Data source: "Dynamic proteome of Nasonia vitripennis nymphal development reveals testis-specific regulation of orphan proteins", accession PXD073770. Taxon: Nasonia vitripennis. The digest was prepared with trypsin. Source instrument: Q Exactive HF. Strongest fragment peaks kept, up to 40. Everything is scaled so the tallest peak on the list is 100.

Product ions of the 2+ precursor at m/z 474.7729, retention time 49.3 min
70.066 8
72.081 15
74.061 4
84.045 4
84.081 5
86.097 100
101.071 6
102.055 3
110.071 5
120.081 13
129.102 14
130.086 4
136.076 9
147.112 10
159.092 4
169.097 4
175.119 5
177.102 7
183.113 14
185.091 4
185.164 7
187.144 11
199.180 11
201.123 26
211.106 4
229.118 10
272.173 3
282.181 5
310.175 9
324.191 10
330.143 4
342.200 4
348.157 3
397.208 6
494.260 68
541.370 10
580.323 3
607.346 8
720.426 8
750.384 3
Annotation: 147.11: y1; 310.18: y2; 397.21: y3; 494.26: y4; 607.35: y5; 720.43: y6; 229.12: b2; 342.20: b3; 129.10: y1-H2O; 130.09: y1-NH3; 211.11: b2-H2O; 324.19: b3-H2O; 102.06: a1; 201.12: a2; 185.09: internal-PS; 330.14: internal-PSY-H2O; 348.16: internal-PSY; 70.07: immonium P; 72.08: immonium V; 84.05: immonium E-H2O; 84.08: immonium K-NH3; 86.10: immonium L/I; 136.08: immonium Y
Best match: EVLIPSYK
Estimated probability: 0.99
Modified residues: none
Calculated mass: 947.5328 Da
Matched intensity: 75%
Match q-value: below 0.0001
Species: Nasonia vitripennis
Order not fixed by the main ion series: E1-V2